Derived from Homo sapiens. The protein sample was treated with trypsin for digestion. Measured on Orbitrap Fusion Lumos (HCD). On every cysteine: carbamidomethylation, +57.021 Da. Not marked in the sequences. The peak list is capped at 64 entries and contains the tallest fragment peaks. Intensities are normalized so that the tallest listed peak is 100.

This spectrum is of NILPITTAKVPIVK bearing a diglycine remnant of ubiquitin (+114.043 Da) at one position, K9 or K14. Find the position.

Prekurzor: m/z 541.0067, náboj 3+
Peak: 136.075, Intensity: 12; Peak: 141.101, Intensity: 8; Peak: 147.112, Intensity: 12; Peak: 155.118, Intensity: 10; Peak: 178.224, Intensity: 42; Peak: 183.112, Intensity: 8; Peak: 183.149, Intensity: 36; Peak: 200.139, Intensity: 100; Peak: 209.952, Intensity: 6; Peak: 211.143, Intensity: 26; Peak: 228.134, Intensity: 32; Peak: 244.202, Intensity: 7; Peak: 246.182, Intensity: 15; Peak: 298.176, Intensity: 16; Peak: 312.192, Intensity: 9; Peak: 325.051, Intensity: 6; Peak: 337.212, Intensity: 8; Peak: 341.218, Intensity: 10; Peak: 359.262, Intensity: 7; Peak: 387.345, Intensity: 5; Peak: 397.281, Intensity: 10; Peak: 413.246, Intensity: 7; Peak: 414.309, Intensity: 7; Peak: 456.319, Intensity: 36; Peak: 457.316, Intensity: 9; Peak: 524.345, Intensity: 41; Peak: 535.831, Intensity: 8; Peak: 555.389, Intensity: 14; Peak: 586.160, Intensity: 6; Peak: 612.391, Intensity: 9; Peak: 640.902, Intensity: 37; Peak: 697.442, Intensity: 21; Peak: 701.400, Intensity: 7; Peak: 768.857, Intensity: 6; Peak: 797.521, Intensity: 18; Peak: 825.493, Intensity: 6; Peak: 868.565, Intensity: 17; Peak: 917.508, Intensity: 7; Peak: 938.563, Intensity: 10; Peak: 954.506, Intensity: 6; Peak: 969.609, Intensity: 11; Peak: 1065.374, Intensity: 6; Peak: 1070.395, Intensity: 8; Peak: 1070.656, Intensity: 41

Compatible with y(2) at 246.182, y(4) at 456.319 and y(5) at 555.389: K9. Not compatible: K14. NILPITTAK[GG]VPIVK, with K9 as the site.

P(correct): 99%
Peak assignments: a(2) 200.14, y(9) 1070.66, y(11)^2 640.90, int LP-CO 183.15, y(4) 456.32, b(2) 228.13, int LP 211.14, y(12)^2 697.44, y(6) 797.52, y(7) 868.57, y(2) 246.18, y(5) 555.39, y(1) 147.11, y(8) 969.61, b(3) 341.22, int PIT 312.19, y(9)^2 535.83, y(3) 359.26